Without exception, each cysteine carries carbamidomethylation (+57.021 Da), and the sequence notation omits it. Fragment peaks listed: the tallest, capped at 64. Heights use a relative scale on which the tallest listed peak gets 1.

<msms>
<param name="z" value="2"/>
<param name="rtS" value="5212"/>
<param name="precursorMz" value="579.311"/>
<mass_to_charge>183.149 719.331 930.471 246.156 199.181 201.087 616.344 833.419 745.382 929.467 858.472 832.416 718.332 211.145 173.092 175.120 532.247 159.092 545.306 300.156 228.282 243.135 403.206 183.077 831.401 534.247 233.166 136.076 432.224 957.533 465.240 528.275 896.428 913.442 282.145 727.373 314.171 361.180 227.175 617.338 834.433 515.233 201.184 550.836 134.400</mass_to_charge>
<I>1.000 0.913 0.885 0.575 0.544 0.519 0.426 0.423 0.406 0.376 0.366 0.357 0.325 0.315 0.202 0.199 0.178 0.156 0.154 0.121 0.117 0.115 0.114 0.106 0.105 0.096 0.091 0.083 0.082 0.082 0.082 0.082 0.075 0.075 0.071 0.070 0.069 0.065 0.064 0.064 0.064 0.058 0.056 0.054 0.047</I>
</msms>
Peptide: EAVLEALADAR, probability 99%
Explained intensity: 34%
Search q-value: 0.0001
Measured neutral mass: 1156.607 Da
Order not fixed by the main ion series: E1-A2
Fragment annotation:
* 175.12 = y1
* 246.16 = y2
* 361.18 = y3
* 432.22 = y4
* 545.31 = y5
* 616.34 = y6
* 745.38 = y7
* 858.47 = y8
* 957.53 = y9
* 201.09 = b2
* 300.16 = b3
* 528.28 = y5-NH3
* 727.37 = y7-H2O
* 183.08 = b2-H2O
* 282.15 = b3-H2O
* 173.09 = a2
* 314.17 = internal LEA

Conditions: The biological source of the sample is Bombyx mori. The sample: material: whole animal; time: egg, freshly laid (white); stage: egg. Enzymatic digestion was performed using trypsin. Spectra from Orbitrap Exploris 480, fragmentation method HCD.